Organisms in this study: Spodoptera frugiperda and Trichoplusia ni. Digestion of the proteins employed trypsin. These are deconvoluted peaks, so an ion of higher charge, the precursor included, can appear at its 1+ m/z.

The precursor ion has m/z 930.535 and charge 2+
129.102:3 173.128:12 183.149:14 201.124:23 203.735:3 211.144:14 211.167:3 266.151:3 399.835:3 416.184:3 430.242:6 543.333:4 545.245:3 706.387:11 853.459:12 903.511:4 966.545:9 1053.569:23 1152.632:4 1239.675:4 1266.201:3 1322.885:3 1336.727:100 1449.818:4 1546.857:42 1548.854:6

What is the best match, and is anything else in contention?
* TVLPLPSVSLFYLPTGR: secure, 99%

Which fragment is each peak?
a2: 173.128
int(LP-CO): 183.149
b2: 201.124
int(LP): 211.144
y4: 430.242
y5: 543.333
y6: 706.387
y7: 853.459
y8: 966.545
y9: 1053.569
y10: 1152.632
y11: 1239.675
y12: 1336.727
y13: 1449.818
y14: 1546.857

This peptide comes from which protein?
BRISC complex subunit FAM175B (LOC118276082, A0A9R0DEZ1, Spodoptera frugiperda), residues 62 to 78 (not unique: other genes encoding it, 1).

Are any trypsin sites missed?
There are none.

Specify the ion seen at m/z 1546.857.
That peak, m/z 1546.857, is y14: the last 14 residues (PLPSVSLFYLPTGR), charge 1+.

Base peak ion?
The m/z 1336.727 peak is y12, meaning the last 12 residues (PSVSLFYLPTGR), charge 1+.